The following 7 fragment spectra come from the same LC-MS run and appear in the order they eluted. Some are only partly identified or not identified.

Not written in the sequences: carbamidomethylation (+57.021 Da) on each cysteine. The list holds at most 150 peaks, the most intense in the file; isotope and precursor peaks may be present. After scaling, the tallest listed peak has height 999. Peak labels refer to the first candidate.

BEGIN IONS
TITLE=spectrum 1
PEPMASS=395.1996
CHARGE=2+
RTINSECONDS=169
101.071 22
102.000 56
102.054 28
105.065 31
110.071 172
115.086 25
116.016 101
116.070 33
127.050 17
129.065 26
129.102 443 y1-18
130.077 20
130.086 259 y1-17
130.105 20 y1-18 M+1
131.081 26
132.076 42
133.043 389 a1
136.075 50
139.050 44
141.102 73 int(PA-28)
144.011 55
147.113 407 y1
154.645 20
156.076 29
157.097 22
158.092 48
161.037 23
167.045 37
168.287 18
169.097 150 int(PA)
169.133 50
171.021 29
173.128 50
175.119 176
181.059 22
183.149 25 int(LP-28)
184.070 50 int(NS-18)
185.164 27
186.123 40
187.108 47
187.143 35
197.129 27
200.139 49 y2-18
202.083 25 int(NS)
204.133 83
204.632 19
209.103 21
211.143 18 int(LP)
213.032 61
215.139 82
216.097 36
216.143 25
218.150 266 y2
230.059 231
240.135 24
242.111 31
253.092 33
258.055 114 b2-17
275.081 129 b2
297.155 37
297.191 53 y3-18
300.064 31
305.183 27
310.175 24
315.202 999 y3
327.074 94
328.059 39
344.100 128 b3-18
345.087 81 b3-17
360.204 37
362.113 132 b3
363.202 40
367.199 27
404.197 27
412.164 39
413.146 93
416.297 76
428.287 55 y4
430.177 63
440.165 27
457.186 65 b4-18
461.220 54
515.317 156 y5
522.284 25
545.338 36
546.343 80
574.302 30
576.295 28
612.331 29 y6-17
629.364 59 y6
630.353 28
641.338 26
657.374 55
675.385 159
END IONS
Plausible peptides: {"CNSLPAK": "99%"}
Theoretical neutral mass: 788.3851 Da; Bonds covered: 6 of 6; Order taken from the database: none

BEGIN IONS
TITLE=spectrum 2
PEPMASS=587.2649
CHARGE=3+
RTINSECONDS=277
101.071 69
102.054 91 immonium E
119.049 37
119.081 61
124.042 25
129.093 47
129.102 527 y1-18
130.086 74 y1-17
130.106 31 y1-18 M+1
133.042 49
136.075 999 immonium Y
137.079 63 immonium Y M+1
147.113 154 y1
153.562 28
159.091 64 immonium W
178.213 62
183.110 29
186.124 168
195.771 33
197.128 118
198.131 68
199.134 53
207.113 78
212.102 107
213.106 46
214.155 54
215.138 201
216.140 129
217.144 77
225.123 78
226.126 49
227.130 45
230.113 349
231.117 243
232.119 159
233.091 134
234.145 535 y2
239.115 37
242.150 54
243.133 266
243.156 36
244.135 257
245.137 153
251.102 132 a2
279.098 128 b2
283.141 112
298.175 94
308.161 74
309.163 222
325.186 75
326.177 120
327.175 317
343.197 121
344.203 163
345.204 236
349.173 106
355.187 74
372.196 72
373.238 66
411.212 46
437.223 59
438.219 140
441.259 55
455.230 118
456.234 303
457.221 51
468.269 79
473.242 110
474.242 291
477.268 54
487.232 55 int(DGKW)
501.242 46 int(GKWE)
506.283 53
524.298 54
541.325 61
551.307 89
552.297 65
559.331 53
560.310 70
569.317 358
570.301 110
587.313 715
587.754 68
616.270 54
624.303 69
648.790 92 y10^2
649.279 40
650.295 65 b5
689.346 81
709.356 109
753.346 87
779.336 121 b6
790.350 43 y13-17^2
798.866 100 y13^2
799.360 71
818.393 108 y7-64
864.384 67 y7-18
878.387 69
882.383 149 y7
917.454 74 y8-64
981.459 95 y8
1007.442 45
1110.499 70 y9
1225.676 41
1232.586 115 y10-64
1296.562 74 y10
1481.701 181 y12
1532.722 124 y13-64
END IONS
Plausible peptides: {"YDGKWEVDEM[Oxidation]KESK": "95%"}
Theoretical neutral mass: 1758.7771 Da; Bonds covered: 8 of 13; Order taken from the database: G3-K4, D8-E12

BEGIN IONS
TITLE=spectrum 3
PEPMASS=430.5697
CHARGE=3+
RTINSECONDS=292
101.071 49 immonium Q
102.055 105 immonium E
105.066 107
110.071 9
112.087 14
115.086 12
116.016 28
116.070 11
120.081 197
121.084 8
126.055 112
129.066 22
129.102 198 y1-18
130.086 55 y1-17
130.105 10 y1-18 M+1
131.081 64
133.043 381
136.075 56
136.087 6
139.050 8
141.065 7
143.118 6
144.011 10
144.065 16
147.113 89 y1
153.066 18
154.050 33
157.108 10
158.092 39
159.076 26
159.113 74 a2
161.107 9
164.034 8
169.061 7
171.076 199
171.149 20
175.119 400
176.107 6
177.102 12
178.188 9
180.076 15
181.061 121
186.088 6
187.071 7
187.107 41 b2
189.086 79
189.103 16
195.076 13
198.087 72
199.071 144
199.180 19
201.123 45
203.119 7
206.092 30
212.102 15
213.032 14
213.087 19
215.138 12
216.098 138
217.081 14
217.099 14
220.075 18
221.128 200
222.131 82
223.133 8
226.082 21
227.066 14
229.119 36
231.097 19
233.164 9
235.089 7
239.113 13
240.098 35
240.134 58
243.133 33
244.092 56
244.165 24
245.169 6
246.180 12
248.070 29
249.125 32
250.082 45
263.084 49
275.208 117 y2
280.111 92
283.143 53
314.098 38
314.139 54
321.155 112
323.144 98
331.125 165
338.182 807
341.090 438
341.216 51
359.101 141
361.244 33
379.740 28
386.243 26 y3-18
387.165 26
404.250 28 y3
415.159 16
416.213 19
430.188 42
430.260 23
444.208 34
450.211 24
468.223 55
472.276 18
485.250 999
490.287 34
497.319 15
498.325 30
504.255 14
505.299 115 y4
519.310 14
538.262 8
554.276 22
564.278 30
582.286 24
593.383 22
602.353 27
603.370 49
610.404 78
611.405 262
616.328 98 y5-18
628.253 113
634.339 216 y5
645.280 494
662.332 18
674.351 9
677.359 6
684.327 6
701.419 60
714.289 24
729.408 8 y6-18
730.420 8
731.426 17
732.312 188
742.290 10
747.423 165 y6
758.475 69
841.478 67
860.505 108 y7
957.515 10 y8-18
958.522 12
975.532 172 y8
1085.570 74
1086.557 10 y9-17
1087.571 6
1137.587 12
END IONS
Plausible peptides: {"VSQDLIETEKK": "90%"}
Theoretical neutral mass: 1288.6874 Da; Bonds covered: 9 of 10; Order taken from the database: V1-S2

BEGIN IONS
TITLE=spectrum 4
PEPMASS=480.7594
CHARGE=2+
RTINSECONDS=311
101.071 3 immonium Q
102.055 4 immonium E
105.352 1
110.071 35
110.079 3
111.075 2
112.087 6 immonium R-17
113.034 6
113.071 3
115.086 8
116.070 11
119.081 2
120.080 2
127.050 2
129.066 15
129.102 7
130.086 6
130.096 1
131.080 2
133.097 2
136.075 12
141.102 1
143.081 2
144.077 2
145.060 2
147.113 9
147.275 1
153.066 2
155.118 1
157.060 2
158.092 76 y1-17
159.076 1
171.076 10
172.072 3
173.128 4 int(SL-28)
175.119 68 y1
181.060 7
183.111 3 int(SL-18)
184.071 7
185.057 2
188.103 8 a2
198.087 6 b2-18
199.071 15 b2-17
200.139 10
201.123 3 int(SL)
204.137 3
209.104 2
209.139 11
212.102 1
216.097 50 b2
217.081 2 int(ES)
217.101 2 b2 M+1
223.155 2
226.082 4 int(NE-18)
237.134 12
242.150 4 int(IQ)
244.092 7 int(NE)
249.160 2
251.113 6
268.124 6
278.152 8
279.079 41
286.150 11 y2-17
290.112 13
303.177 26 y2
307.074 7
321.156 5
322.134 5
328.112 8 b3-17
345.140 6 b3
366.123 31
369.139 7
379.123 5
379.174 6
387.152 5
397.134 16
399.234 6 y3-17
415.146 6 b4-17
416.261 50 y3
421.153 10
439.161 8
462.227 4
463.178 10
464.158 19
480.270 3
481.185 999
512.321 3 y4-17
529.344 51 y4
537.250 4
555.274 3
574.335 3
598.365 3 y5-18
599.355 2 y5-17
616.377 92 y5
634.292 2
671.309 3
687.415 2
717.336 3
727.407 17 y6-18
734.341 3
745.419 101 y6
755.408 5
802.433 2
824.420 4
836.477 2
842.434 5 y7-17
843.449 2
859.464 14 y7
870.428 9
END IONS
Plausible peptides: {"TNESLIQR": "99%"}
Theoretical neutral mass: 959.5036 Da; Bonds covered: 7 of 7; Order taken from the database: none

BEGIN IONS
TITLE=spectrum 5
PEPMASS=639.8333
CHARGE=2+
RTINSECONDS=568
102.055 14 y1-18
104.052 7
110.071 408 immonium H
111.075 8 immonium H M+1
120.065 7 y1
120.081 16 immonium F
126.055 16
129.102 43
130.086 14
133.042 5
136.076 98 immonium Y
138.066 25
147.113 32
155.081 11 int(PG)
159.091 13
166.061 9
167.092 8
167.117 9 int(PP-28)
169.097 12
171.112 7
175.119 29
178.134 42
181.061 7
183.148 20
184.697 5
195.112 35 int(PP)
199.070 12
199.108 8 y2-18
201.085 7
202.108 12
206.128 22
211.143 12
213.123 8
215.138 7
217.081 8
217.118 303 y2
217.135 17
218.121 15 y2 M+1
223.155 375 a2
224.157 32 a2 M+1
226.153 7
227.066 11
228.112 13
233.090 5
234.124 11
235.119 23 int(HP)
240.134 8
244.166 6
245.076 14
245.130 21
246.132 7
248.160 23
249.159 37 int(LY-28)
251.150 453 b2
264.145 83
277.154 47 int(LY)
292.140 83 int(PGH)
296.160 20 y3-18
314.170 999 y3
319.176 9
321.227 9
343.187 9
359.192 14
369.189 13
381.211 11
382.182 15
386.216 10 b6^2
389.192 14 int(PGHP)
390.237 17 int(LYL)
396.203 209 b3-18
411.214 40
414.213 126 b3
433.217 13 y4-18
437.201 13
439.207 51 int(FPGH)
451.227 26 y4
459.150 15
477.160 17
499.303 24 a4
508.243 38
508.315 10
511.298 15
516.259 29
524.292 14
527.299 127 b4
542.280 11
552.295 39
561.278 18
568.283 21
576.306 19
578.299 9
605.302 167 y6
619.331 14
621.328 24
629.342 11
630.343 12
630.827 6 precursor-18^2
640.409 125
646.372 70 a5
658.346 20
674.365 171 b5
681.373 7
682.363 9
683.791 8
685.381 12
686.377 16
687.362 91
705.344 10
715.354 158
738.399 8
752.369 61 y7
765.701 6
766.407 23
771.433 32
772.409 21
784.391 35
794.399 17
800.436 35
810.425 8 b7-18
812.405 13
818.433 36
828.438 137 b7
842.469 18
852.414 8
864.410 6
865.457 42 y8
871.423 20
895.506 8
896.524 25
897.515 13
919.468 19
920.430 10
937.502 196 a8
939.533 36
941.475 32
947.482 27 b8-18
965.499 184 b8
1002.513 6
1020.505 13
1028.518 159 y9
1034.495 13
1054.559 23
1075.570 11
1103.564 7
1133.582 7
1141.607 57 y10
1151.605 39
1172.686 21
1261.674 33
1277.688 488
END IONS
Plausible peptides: {"HLYLFPGHPPT": "99%"}
Theoretical neutral mass: 1277.6557 Da; Bonds covered: 10 of 10; Order taken from the database: none

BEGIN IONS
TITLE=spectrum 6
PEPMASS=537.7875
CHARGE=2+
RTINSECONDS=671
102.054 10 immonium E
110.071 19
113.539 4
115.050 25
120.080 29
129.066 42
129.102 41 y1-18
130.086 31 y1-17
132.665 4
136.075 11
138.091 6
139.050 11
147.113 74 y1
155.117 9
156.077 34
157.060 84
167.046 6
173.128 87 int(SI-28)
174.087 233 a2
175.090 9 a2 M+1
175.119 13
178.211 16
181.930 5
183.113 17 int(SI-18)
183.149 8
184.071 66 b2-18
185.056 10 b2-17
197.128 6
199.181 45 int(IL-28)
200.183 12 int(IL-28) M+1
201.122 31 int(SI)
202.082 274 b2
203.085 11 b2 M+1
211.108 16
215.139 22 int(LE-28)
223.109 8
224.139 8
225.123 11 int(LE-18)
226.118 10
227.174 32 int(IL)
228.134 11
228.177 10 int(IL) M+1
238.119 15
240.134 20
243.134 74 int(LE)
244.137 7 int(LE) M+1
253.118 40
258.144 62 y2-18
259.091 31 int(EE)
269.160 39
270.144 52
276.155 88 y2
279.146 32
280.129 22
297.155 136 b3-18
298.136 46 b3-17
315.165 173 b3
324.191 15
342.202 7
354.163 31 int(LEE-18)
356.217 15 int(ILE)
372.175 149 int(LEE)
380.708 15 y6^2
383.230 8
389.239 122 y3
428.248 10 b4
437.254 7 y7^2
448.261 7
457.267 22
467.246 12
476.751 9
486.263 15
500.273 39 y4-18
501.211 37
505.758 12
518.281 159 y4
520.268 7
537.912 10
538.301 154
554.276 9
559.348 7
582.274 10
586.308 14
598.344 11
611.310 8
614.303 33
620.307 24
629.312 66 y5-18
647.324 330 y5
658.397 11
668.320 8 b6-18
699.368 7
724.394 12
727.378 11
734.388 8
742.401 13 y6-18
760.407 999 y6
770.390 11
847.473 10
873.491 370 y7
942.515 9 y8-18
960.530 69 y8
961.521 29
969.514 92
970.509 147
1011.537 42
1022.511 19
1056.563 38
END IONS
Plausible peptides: {"NSILEELEK": "50%", "NSIIEELEK": "50%"}
The sequence fits with Ile and with Leu.

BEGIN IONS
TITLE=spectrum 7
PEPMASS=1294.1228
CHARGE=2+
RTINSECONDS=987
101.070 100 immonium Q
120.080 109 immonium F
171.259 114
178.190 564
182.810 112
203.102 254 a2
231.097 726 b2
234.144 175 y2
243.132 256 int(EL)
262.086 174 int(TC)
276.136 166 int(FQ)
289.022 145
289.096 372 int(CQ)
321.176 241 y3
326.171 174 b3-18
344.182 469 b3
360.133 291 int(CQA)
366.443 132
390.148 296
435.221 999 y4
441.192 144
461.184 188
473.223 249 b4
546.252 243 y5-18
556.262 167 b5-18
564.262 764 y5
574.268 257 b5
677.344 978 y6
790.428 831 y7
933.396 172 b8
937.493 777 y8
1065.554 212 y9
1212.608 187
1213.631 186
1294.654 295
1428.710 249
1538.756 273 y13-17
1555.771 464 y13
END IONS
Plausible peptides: {"TELETCQAVQNTFQFLLENSSK": "99%"}
Theoretical neutral mass: 2586.2272 Da; Bonds covered: 14 of 21; Order taken from the database: T1-E2, C6-A8, Q10-F13, S21-K22

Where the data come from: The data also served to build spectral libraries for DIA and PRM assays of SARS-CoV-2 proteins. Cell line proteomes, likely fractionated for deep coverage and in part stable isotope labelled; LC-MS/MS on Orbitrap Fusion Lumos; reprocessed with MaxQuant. The protease here was trypsin. Data acquired on Orbitrap Fusion Lumos.